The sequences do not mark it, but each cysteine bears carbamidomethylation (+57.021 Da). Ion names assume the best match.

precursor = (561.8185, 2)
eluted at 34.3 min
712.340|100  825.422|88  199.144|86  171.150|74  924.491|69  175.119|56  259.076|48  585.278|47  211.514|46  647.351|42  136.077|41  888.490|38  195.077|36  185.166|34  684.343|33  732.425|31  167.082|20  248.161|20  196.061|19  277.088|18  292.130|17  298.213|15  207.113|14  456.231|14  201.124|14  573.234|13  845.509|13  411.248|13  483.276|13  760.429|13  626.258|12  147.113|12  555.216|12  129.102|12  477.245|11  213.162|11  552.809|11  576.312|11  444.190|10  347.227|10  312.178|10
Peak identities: y6 (712.340), y7 (825.422), b2 (199.144), a2 (171.150), y8 (924.491), y1 (175.119), internal VL-CO (185.166), b3 (298.213), y3 (411.248), internal VL (213.162), p-H2O(2+) (552.809), y2 (312.178)
Assignment: VVVLGEDVHR
Match confidence: near certain
Modifications: none | Elemental formula: C49H83N15O15 | Theoretical neutral mass: 1121.6193 Da | Share of listed intensity explained: 47% | Cleavages seen: 6 of 9 | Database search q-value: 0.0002 | Protein: 2-oxoglutarate dehydrogenase E1 component (BruAb2_0032, Q57A50) | Observed mass: 1121.622 Da
Likely co-fragmented peptide: AYGALAVGTGSR (2+, m/z 561.80): b3 (292.130), y5 (477.245), y6 (576.312), y7 (647.351), y8 (760.429), y10 (888.490)

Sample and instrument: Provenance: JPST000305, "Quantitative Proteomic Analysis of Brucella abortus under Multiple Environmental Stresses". The sample material stems from Brucella abortus. Sample details: strain: 104-M; material: cells. Digestion of the proteins employed trypsin. Measurements were performed with Q Exactive as the instrument.